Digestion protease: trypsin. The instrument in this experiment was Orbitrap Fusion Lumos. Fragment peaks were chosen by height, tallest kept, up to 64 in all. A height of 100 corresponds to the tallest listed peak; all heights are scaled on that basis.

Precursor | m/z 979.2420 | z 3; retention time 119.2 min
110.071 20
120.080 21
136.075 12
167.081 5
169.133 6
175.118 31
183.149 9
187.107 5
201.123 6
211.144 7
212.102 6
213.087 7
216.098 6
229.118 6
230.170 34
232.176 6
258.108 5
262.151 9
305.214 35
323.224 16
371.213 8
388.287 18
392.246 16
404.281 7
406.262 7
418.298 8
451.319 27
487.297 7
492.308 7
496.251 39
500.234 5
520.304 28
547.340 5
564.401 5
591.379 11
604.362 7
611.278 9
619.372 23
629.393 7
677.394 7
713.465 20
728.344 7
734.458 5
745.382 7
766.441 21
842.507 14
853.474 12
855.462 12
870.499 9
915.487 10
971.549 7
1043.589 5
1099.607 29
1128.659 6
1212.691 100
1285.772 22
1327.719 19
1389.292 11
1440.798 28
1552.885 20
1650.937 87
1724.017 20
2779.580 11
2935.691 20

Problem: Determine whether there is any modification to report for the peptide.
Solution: Yes, the peptide is modified: a TMTpro tag on the N-terminus and a TMTpro tag on K6.

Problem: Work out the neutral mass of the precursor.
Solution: 2934.704 Da [(m/z − 1.00728) × 3].

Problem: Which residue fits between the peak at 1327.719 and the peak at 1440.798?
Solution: Measured gap 113.079 versus residue mass 113.084: a match to leucine or isoleucine (L/I).

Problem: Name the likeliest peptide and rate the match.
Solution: (tmtpro)-SQVFSK(tmtpro)PILDLGAEELILQAR - very strong

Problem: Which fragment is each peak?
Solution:
ion	m/z
immonium F	120.080
y1	175.118
internal-PI-28	183.149
internal-LD-28	201.123
internal-PI	211.144
internal-LD	229.118
internal-GAE	258.108
cleaved tag	305.214
b1	392.246
y4	487.297
a2	492.308
b2	520.304
a3	591.379
b3	619.372
y6	713.465
b4	766.441
y7	842.507
b5	853.474
y8	971.549
y10	1099.607
y11	1212.691
b6	1285.772
y12	1327.719
y13	1440.798
y15	1650.937
b10	1724.017
precursor	2935.691

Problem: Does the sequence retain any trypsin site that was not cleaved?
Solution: Zero missed sites.

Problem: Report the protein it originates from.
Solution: Armadillo repeat-containing protein 6 (Armc6, Q8BNU0), residues 412 to 432.

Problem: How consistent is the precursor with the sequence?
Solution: The error is +0.1 ppm relative to the theoretical m/z of 979.2419.